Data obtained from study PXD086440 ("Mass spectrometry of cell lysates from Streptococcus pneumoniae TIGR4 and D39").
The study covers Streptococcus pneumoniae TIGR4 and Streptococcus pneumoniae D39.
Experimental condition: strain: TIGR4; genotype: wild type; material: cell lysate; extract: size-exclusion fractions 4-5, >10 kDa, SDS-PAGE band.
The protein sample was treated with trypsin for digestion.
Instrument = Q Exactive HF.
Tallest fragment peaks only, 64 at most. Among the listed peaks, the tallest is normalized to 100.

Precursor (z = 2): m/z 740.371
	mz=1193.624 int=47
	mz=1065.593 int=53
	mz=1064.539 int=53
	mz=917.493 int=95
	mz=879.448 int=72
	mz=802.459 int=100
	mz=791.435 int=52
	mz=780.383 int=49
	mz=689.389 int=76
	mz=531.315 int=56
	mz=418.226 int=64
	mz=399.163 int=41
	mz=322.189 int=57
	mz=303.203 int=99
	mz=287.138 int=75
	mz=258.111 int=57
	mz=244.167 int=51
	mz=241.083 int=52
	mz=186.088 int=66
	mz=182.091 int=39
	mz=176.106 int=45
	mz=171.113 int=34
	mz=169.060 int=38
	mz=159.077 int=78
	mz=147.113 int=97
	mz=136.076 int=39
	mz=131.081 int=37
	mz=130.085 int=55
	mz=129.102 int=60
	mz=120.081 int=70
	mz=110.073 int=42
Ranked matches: {"TGQEFDLSAIDGVK": "secure"}
Chemical formula: C64H102N16O24; From protein: Pyrimidine-nucleoside phosphorylase (pdp, A0A0H2ZPY7); Species: Streptococcus pneumoniae; Neutral mass: 1478.727 Da
Annotation:
- y1 +K, 147.113
- y3 +GV, 303.203
- y4 +D, 418.226
- y5 +I, 531.315
- y7 +SA, 689.389
- y8 +L, 802.459
- y9 +D, 917.493
- y11 +EF, 1193.624
- b2 +TG, 159.077
- b3 +Q, 287.138
- y1-H2O, 129.102
- y1-NH3, 130.085
- a2, 131.081
- int(GQ), 186.088
- int(QE), 258.111
- immonium F, 120.081